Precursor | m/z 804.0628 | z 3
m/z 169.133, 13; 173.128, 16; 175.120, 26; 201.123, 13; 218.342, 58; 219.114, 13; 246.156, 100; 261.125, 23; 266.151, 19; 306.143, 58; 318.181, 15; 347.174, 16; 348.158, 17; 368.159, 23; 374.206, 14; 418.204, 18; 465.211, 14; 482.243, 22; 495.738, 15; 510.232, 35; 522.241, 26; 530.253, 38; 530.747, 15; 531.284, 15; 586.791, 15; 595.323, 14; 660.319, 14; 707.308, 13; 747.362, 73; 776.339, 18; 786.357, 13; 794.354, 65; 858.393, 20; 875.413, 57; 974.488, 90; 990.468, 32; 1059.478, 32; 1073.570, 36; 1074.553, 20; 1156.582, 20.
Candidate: NGNHVANSPVSIM[Oxidation]VVQSEIGDAR
P(correct): 99%
Elemental formula: C99H164N32O36S
Matched intensity: 69%
Organism: Homo sapiens
Precursor neutral mass: 2409.167 Da
Order not fixed by the main ion series: N1-V5, A6-S8, P9-V10, S11-M13, G20-D21
What each peak is:
m/z 169.133, 13 ?; 173.128, 16 internal SI-28; 175.120, 26 y_1; 201.123, 13 internal SI; 218.342, 58 ?; 219.114, 13 ?; 246.156, 100 y_2; 261.125, 23 internal IM[Oxidation]; 266.151, 19 y_5^2; 306.143, 58 ?; 318.181, 15 ?; 347.174, 16 ?; 348.158, 17 internal SIM[Oxidation]; 368.159, 23 ?; 374.206, 14 ?; 418.204, 18 y_4; 465.211, 14 ?; 482.243, 22 ?; 495.738, 15 b_10^2; 510.232, 35 ?; 522.241, 26 b_5; 530.253, 38 b_11-18^2; 530.747, 15 b_11-17^2; 531.284, 15 y_5; 586.791, 15 b_12-18^2; 595.323, 14 ?; 660.319, 14 y_6; 707.308, 13 ?; 747.362, 73 y_7; 776.339, 18 b_8-18; 786.357, 13 ?; 794.354, 65 b_8; 858.393, 20 y_8-17; 875.413, 57 y_8; 974.488, 90 y_9; 990.468, 32 b_10; 1059.478, 32 b_11-18; 1073.570, 36 y_10; 1074.553, 20 ?; 1156.582, 20 ?.

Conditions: The sample under study is from Homo sapiens. The digest was prepared with trypsin. Recorded on Q Exactive HF. Fragment m/z values are singly charged equivalents where a charge could be assigned, and as recorded otherwise.